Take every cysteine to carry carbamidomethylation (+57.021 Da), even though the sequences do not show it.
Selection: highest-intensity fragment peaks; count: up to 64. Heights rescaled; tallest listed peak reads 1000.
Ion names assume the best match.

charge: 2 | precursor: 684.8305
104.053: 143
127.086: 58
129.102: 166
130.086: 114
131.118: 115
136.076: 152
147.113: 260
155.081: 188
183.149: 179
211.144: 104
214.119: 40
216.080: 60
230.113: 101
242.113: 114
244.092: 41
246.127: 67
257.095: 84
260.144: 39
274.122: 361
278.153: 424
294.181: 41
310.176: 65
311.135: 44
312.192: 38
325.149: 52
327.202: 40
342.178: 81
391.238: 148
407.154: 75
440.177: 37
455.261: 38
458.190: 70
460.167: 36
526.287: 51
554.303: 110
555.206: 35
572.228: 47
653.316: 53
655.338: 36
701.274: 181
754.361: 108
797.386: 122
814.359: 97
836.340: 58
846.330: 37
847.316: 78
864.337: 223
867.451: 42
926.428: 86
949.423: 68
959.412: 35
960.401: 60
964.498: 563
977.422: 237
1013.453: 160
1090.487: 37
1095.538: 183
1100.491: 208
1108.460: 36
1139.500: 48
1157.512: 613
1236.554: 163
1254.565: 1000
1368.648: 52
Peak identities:
  147.113 y1
  310.176 y2
  653.316 y5
  754.361 y6
  867.451 y7
  964.498 y8
  1095.538 y9
  274.122 b2
  129.102 y1-H2O
  130.086 y1-NH3
  246.127 a2
  1368.648 precursor
  294.181 int(PLT-H2O)
  312.192 int(PLT)
  526.287 int(PLTVD)
  104.053 M immonium
  136.076 Y immonium
Potential peptides:
1. ICMPLTVDEYK [0.99]
Mods: only the fixed ones
Chemical formula: C60H97N13O19S2
Monoisotopic mass: 1367.6465 Da
Precursor mass error: -0.0 ppm
Explained intensity: 29%
Bond coverage: 7 of 10
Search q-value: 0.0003
Precursor neutral mass: 1367.646 Da
Order not shown by the fragments: I1-C2, V7-E9

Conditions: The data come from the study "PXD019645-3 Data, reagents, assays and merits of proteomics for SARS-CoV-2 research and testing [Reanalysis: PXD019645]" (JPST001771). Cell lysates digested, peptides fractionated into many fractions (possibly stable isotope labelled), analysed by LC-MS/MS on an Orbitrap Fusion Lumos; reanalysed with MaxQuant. The sample: material: cells. The proteins were cleaved with trypsin. For these measurements the instrument was Orbitrap Fusion Lumos.